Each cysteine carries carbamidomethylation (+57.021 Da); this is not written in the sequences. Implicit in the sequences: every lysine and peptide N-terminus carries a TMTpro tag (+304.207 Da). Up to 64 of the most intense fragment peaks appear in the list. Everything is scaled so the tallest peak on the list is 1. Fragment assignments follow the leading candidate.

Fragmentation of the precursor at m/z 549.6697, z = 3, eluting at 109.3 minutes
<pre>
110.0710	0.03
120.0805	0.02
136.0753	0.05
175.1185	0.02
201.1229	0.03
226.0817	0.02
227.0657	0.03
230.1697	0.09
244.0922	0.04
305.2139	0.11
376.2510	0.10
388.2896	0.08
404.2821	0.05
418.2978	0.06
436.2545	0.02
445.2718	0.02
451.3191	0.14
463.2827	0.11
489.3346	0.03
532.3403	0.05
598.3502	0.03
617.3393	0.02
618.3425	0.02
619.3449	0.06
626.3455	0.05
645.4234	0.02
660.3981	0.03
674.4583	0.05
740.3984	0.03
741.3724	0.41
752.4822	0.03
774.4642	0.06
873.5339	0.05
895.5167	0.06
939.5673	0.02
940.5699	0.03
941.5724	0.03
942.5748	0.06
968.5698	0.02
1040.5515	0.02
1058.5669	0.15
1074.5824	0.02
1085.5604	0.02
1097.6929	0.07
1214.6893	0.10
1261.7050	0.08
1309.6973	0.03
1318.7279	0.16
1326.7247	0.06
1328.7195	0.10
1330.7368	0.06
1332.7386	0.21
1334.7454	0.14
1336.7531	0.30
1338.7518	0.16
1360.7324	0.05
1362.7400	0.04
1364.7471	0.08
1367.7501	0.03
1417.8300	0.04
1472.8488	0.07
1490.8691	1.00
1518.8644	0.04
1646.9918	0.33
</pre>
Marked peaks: y(1) (451.3191), y(4) (752.4822), b(1) (418.2978), b(2) (532.3403), b(3) (645.4234), b(5) (895.5167), prec (1646.9918), intact tag (305.2139)
Putative peptide: LNILDTLSK with a sodium ion in place of a proton (+21.982 Da); the site is not settled [about even]
Observed mass: 1645.987 Da

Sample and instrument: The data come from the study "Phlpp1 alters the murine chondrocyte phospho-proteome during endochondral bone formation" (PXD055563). The sample was taken from Mus musculus. Sample details: material: chondrocytes; extract: total protein (unenriched); fraction: 09. Protein digestion was performed with trypsin. The experiment used Orbitrap Fusion Lumos as its mass spectrometer.